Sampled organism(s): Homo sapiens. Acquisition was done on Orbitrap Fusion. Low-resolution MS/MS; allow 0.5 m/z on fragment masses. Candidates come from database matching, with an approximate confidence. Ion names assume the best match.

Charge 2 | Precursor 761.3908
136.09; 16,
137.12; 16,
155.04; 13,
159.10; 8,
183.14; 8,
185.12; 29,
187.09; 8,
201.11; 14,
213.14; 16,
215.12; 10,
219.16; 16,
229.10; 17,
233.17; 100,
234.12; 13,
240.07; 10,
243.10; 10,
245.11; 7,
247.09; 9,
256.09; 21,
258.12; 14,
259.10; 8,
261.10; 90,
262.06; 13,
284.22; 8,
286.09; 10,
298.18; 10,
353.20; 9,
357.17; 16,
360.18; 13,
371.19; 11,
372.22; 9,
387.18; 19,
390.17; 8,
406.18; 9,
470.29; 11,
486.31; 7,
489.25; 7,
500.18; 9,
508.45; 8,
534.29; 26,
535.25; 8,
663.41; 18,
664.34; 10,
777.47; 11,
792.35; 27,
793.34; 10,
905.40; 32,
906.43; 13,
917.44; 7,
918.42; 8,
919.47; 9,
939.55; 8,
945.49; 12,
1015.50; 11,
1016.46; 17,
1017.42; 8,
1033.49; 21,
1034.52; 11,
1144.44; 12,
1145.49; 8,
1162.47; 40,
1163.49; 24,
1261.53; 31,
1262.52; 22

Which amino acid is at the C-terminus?
The residue is lysine (K).

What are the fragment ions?
* 155.04 = y1 +K(+8)
* 256.09 = y2 +T
* 387.18 = y3 +M
* 534.29 = y4 +F
* 663.41 = y5 +E
* 792.35 = y6 +E
* 905.40 = y7 +L
* 1033.49 = y8 +Q
* 1162.47 = y9 +E
* 1261.53 = y10 +V
* 261.10 = b2 +LF
* 360.18 = b3 +V
* 489.25 = b4 +E
* 137.12 = y1-H2O
* 1015.50 = y8-H2O
* 1016.46 = y8-NH3
* 243.10 = b2-H2O
* 233.17 = a2
* 535.25 = y4 isotope
* 664.34 = y5 isotope
* 793.34 = y6 isotope
* 906.43 = y7 isotope
* 1017.42 = y8-NH3 isotope
* 1034.52 = y8 isotope
* 1163.49 = y9 isotope
* 1262.52 = y10 isotope

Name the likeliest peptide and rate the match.
LFVEQLEEFMTK(+8)
How sure: 99%

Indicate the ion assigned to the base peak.
The peak at m/z 233.17 belongs to a2, i.e. the first 2 residues (LF), charge 1+, minus CO.

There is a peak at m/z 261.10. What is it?
m/z 261.10 = b2; the first 2 residues (LF), charge 1+.

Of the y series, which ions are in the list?
y1, y2, y3, y4, y5, y6, y7, y8, y9 and y10.

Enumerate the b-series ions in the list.
b2, b3 and b4.